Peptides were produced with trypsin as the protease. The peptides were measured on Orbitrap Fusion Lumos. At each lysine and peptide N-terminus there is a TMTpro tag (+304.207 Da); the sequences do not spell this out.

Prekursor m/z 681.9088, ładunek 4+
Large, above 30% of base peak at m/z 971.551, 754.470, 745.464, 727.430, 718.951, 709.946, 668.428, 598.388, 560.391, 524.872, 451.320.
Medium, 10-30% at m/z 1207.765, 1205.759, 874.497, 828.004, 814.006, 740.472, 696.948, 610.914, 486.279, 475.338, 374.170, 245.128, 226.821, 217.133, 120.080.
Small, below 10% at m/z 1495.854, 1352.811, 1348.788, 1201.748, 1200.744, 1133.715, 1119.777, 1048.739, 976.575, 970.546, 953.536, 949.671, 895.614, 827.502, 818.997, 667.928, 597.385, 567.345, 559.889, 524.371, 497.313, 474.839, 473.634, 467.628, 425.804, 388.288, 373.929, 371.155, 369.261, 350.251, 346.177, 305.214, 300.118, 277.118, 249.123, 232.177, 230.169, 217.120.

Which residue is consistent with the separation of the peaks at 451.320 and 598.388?
The two peaks differ by 147.068; this matches phenylalanine (F), residue mass 147.068.

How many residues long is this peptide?
Length: 16 residues.

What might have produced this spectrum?
KLVVATDTAFVPFEFK (99%)

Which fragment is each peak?
Imm-F at 120.080, int(PF-CO) at 217.133, int(PF) at 245.128, int(FE-CO) at 249.123, int(FE) at 277.118, cleaved tag at 305.214, b1++ at 369.261, int(PFE) at 374.170, b2++ at 425.804, y1 at 451.320, b3++ at 475.338, y5++ at 486.279, b4++ at 524.872, b5++ at 560.391, y2 at 598.388, b6++ at 610.914, b7++ at 668.428, b8-H2O++ at 709.946, b8++ at 718.951, y3 at 727.430, b9-H2O++ at 745.464, b9++ at 754.470, b10-H2O++ at 818.997, b10++ at 828.004, y4 at 874.497, b3 at 949.671, y5-H2O at 953.536, y5 at 971.551, b4 at 1048.739, b5 at 1119.777

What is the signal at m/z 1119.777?
At m/z 1119.777: b5, corresponding to the first 5 residues (KLVVA), charge 1+.

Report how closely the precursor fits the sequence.
Error -0.8 ppm vs. calculated m/z 681.9094.